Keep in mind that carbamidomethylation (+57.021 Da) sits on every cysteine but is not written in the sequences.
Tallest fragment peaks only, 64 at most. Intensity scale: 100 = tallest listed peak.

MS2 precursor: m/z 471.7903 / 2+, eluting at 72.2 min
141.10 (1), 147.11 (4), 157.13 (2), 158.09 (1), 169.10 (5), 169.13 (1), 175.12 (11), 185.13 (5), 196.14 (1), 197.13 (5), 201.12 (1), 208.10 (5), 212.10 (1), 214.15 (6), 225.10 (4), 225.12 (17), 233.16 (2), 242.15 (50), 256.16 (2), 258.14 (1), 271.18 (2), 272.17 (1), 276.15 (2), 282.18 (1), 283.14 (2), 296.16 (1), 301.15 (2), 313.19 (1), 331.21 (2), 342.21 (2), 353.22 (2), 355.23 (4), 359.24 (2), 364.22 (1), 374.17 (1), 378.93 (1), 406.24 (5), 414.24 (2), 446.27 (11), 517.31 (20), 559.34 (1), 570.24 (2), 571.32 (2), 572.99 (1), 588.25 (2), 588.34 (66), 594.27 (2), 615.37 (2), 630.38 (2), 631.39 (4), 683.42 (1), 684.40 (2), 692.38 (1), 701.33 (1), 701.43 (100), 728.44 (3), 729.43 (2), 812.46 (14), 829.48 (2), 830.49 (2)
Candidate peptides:
1. IQALDRVK, 98%
Elemental formula: C41H75N13O12; Mass error: +0.2 ppm; Explained intensity: 58%; Backbone bonds with an ion: 5 of 7; Protein: histidine kinase (B9G79_11855, A0A1Z3N9R3); Protein positions: 575-582; Species: Bdellovibrio bacteriovorus; Precursor neutral mass: 941.566 Da; Residues the ladder does not order: D5-V7
Ion assignments: 701.43 [y6] | 242.15 [b2] | 517.31 [y4] | 225.12 [b2-NH3] | 812.46 [y7-NH3] | 214.15 [a2] | 406.24 [y7-H2O^2] | 185.13 [internal-AL] | 147.11 [y1] | 157.13 [internal-AL-CO] | 342.21 [y6-H2O^2] | 684.40 [y6-NH3] | 830.49 [y7+i] | 829.48 [y7] | 683.42 [y6-H2O] | 313.19 [b3] | 296.16 [b3-NH3]

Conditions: Sample details: organism: Bdellovibrio bacteriovorus; material: cells; extract: whole cell extract; method: Q Exactive, HCD, 120 min gradient. Proteolytic enzyme: trypsin. The technique used to fragment the peptides was HCD.